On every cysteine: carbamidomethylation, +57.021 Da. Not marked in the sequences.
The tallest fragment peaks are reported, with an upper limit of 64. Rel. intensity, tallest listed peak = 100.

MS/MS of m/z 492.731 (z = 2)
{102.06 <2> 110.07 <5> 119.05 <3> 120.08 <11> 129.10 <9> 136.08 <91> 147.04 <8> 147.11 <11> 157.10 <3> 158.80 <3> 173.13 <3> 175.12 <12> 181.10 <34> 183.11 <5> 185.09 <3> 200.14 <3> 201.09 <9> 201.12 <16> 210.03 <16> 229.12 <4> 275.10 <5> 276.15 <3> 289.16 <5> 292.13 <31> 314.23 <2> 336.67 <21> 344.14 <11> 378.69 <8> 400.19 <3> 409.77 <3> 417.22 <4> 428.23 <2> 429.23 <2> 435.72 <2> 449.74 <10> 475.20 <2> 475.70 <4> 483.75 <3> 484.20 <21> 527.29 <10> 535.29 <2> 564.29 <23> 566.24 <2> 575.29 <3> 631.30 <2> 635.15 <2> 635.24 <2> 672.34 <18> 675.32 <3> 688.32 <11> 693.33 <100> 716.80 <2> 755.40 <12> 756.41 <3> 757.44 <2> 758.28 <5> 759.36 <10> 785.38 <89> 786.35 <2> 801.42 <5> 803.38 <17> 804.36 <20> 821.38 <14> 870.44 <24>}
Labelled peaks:
m/z 175.12: y1 +R
m/z 289.16: y2 +N
m/z 417.22: y3 +Q
m/z 564.29: y4 +F
m/z 693.33: y5 +E
m/z 821.38: y6 +Q
m/z 292.13: b2 +YQ
m/z 400.19: y3-NH3
m/z 675.32: y5-H2O
m/z 803.38: y6-H2O
m/z 804.36: y6-NH3
m/z 275.10: b2-NH3
m/z 102.06: imm(E)
m/z 120.08: imm(F)
m/z 136.08: imm(Y)
Possible identities: {"YQEFQNR": "99%"}
Modifications: none
Formula: C43H61N13O14
Intensity explained: 44%
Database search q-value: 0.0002
Measured neutral mass: 983.447 Da

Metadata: The specimen is from Homo sapiens. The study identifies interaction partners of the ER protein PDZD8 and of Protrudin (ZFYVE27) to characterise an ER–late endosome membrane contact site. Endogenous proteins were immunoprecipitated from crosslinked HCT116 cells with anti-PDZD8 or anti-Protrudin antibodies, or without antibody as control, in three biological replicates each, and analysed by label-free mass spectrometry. Experimental condition: strain: HCT116; material: cells; treatment: DSP crosslinking; extract: immunoprecipitation, on-bead tryptic digest. Protease: trypsin. Instrument | Q Exactive Plus. Fragment peaks have been charge-reduced to 1+ wherever their charge could be determined.